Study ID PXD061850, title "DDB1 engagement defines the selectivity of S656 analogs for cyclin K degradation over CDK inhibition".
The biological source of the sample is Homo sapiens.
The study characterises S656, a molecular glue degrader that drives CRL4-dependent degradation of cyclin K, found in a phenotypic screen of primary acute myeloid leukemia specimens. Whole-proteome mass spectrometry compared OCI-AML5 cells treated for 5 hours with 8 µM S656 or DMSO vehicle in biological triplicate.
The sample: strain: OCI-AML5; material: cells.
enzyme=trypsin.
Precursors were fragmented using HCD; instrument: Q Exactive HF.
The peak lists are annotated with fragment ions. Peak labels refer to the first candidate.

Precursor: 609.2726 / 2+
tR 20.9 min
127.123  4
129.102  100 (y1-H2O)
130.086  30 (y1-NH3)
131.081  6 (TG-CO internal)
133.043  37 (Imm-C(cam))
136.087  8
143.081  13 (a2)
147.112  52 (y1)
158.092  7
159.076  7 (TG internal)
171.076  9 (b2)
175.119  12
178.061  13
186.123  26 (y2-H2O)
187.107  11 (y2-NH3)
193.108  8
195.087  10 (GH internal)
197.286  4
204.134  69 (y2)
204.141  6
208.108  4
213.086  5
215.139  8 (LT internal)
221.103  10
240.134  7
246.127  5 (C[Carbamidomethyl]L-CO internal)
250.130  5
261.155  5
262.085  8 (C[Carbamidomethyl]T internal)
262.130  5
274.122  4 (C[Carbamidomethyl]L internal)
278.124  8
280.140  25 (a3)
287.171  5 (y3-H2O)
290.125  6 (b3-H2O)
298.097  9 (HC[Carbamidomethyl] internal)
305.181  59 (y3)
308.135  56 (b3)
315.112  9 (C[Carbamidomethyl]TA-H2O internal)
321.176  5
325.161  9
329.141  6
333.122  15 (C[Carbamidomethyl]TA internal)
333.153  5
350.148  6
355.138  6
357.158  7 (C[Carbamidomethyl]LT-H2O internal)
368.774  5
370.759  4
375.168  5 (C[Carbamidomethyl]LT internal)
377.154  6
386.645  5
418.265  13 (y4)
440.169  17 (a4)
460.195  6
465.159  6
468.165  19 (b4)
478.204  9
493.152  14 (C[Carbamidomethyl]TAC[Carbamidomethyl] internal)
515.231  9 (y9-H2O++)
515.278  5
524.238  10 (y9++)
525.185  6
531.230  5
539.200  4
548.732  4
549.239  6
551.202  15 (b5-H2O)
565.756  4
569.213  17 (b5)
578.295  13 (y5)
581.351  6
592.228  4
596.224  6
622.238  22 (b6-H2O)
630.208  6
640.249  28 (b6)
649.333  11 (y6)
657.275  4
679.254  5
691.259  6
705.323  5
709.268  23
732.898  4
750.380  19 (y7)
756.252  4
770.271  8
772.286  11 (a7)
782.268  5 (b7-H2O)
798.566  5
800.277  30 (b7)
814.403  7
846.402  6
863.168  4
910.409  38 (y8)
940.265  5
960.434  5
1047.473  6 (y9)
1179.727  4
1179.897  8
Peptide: [Delta:H(2)C(2)]-SGHC[Carbamidomethyl]TAC[Carbamidomethyl]LTGK, probable, 90%
Calculated monoisotopic mass: 1216.5329 Da | Precursor error: -1.8 ppm | Cleavages seen: 9 of 10 | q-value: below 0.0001 | Order taken from the database: S1-G2